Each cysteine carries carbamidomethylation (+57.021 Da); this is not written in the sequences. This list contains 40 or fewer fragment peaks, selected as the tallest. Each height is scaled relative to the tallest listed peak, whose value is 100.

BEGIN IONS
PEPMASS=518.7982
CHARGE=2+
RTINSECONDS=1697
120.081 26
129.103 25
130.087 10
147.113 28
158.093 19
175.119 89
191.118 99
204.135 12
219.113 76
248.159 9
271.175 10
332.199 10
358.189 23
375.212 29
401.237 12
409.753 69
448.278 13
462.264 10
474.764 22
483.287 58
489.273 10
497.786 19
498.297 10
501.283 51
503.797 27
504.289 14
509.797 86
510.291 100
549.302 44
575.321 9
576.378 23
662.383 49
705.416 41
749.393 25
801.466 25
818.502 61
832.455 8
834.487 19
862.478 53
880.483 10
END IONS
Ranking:
* AFRISSSLR | confident, 99%
PTMs: none | Mass error: -0.7 ppm | Precursor neutral mass: 1035.582 Da
Interpreted peaks: 120.081 -> imm(F); 158.093 -> y1-NH3; 175.119 -> y1; 191.118 -> a2; 219.113 -> b2; 271.175 -> y2-NH3; 358.189 -> b3-NH3; 375.212 -> b3; 401.237 -> y7-NH3++; 409.753 -> y7++; 462.264 -> y4; 474.764 -> y8-NH3++; 483.287 -> y8++; 504.289 -> internal-FRIS; 509.797 -> p-H2O++; 510.291 -> p-NH3++; 549.302 -> y5; 575.321 -> b5; 662.383 -> y6; 749.393 -> b7; 801.466 -> y7-NH3; 834.487 -> a8; 862.478 -> b8
Further peaks fit a co-eluting peptide: AFLEKSLTK/2 at m/z 518.81, with 147.113 -> y1; 248.159 -> y2; 332.199 -> b3; 448.278 -> y4; 705.416 -> y6; 818.502 -> y7

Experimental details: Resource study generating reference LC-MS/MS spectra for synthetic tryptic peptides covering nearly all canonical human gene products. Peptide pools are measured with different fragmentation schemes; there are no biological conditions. The sample: run type: standard. Fragmentation was done with HCD. Material: synthetic peptides.